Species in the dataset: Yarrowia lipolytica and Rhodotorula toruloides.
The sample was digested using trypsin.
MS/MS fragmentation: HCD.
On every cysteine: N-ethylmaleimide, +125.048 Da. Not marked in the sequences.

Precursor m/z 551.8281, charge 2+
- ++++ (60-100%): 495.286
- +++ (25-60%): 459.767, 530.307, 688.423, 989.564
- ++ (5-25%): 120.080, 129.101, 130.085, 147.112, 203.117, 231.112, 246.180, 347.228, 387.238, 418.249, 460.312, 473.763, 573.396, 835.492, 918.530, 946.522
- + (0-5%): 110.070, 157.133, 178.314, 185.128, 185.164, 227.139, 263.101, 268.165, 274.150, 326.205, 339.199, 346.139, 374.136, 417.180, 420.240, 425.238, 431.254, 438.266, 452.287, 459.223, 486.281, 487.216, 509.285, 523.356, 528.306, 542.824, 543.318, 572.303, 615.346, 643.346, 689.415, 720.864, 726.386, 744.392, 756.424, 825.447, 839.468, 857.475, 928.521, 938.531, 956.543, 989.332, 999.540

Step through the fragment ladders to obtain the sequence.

Precursor m/z 551.8281 at 2+ works out to 1101.642 Da neutral mass.

y series, read from the C-terminus, beginning at water plus a proton (19.018):
y1 147.112: +128.094 = K
y2 246.180: +99.068 = V
y3 347.228: +101.048 = T
y4 460.312: +113.084 = L/I
y5 573.396: +113.084 = L/I
y6 688.423: +115.027 = D
y7 835.492: +147.069 = F
y8 918.530: +83.038 = T(-18.01)
y9 989.564: +71.034 = A
Gap from the last y ion to MH+: 113.08 = L/I

b ladder, starting at 1.007 for a proton, read from the N-terminus:
b2 185.128: +184.121 = a gap that fits A + L/I (order open)
b3 268.165: +83.037 = T(-18.01)
b(n) 643.346: +375.181 = an unassigned stretch
b(n) 756.424: +113.078 = L/I
b(n) 857.475: +101.051 = T
b(n) 956.543: +99.068 = V
Going from the last b ion to the whole peptide (MH+ minus water): 128.10 = K

LAT[Dehydrated]FDLLTVK matches; calculated mass 1101.643 Da. Note that the steps do not separate L from I.

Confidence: probable, 90%
What each peak is: 120.080 (imm F), 129.101 (y1-H2O), 130.085 (y1-NH3), 147.112 (y1), 157.133 (a2), 185.128 (b2), 203.117 (T[Dehydrated]F-CO internal), 231.112 (T[Dehydrated]F internal), 246.180 (y2), 263.101 (FD internal), 268.165 (b3), 346.139 (T[Dehydrated]FD internal), 347.228 (y3), 418.249 (y7^2), 459.223 (T[Dehydrated]FDL internal), 459.767 (y8^2), 460.312 (y4), 486.281 (y9-H2O^2), 495.286 (y9^2), 542.824 (precursor-H2O^2), 543.318 (precursor-NH3^2), 573.396 (y5), 615.346 (a6), 643.346 (b6), 688.423 (y6), 756.424 (b7), 835.492 (y7), 839.468 (b8-H2O), 857.475 (b8), 918.530 (y8), 938.531 (b9-H2O), 956.543 (b9), 989.564 (y9)